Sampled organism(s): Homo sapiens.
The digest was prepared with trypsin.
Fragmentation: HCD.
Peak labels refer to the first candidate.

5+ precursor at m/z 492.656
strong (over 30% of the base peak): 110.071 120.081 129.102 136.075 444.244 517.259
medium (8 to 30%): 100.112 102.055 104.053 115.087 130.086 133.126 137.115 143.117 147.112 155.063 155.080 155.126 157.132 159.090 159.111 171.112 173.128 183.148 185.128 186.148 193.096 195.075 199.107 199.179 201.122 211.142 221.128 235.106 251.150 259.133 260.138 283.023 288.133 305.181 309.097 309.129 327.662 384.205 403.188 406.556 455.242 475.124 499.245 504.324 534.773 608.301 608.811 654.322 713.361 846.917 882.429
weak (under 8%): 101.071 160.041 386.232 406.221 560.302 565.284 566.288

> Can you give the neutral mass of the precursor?
2458.244 Da [(m/z − 1.00728) × 5].

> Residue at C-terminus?
Lysine, i.e. K.

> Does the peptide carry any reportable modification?
No, none to report.

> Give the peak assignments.
| m/z | ion |
|---|---|
| 147.112 | y(1)+ |
| 305.181 | y(3)+ |
| 517.259 | y(5)+ |
| 259.133 | y(5)++ |
| 654.322 | y(6)+ |
| 327.662 | y(6)++ |
| 384.205 | y(7)++ |
| 882.429 | y(8)+ |
| 534.773 | y(10)++ |
| 608.301 | y(11)++ |
| 199.107 | b(2)+ |
| 566.288 | b(10)++ |
| 846.917 | b(15)++ |
| 129.102 | y(1)-H2O+ |
| 130.086 | y(1)-NH3+ |
| 499.245 | y(5)-H2O+ |
| 171.112 | a(2)+ |
| 183.148 | internal PI-CO |
| 211.142 | internal PI |
| 235.106 | internal FS |
| 251.150 | internal IH |
| 260.138 | internal TW-CO |
| 288.133 | internal TW |
| 309.129 | internal HNG |
| 110.071 | immonium H |
| 120.081 | immonium F |
| 159.090 | immonium W |

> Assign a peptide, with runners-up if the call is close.
PTWVNHNGKPIFSVDIHPDGTK
Confidence in the match: 98%